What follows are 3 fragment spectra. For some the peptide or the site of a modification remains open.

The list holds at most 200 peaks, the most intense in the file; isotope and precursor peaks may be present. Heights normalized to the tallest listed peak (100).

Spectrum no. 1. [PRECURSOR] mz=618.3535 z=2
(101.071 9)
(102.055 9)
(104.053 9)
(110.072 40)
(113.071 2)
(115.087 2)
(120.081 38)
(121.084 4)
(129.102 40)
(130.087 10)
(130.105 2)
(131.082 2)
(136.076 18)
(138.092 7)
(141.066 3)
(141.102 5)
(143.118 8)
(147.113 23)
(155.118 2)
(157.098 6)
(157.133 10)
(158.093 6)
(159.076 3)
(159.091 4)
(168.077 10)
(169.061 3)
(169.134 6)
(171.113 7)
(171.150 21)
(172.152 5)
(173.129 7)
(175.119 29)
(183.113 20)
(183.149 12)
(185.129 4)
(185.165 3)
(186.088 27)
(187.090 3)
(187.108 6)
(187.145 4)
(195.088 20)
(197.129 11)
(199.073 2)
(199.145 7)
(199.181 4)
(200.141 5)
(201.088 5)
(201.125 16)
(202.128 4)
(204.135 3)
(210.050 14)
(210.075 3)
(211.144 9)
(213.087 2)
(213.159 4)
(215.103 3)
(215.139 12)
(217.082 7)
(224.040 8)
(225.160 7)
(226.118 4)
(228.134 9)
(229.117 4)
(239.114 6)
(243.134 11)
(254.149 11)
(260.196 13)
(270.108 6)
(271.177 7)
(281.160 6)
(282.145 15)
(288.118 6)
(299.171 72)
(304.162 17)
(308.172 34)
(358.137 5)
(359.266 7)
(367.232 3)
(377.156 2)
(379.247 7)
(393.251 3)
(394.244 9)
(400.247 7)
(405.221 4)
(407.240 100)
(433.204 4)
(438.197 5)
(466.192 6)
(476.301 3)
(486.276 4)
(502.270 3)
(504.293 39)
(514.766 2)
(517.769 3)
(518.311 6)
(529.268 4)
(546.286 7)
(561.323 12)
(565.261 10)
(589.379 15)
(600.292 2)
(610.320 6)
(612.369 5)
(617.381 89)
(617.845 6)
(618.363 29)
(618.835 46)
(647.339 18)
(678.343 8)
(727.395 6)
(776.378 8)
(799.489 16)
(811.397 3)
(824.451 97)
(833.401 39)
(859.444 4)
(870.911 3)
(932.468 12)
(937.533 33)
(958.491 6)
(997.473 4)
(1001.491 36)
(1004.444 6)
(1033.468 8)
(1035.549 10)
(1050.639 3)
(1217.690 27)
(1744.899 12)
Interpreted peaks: a1 (101.071), y1-H2O (129.102), y1-NH3 (130.087), y1-H2O iso1 (130.105), y1 (147.113), a2 (158.093), b2-H2O (168.077), b2-NH3 (169.061), b2 (186.088), b2 iso1 (187.090), y2 (260.196), a3 (271.177), b3-H2O (281.160), b3-NH3 (282.145), b3 (299.171), y3 (359.266), b4-H2O (394.244), internal PDN(-17.03)GV (466.192), internal PDN(-17.03)GVV (565.261), y6 (612.369), y7 (727.395), y8 (824.451), y9 (937.533), b10-H2O (958.491)
Call: QGILPDN(-17.03)GVVLK, probability 0.70

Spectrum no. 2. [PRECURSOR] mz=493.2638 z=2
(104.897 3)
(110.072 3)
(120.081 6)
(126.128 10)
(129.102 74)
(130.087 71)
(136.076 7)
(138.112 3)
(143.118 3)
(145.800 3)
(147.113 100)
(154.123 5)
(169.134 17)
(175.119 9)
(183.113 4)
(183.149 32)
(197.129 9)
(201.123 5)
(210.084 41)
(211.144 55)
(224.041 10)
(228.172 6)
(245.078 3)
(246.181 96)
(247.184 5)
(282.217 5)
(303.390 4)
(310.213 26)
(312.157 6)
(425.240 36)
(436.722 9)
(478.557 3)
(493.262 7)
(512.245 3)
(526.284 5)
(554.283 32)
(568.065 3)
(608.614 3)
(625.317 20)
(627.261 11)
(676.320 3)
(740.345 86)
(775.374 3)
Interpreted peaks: y1-H2O (129.102), y1-NH3 (130.087), y1 (147.113), internal LP-CO (183.149), internal LP (211.144), y2-H2O (228.172), b2 (245.078), y2 (246.181), y2 iso1 (247.184), internal VLP (310.213), parent^2 (493.262), a5 (526.284), b5 (554.283), b6 (625.317), b7 (740.345)
Call: N(+0.98)EVLPADVK, probability 0.90

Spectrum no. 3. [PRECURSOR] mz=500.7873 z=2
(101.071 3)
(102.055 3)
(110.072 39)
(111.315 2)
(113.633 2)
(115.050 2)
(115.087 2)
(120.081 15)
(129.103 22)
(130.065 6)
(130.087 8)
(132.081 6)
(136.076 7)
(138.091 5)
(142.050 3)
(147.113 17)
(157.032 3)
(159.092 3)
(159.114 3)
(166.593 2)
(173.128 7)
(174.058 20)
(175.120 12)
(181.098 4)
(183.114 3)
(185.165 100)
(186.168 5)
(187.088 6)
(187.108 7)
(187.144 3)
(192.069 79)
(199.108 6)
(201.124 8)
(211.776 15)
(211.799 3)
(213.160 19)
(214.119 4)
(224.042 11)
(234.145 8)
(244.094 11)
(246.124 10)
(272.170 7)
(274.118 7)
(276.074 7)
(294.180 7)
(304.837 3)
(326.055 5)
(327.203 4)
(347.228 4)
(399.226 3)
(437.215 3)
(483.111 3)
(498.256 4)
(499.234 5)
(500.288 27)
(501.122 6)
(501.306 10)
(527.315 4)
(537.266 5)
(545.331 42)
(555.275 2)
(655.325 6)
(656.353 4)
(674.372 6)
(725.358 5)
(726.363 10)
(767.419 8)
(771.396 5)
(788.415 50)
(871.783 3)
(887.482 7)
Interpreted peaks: none made
Call: no confident match

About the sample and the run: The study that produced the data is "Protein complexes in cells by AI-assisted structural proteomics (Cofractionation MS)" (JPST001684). The material is from Bacillus subtilis subsp. subtilis str. 168. The protease used was trypsin. The instrument was Q Exactive.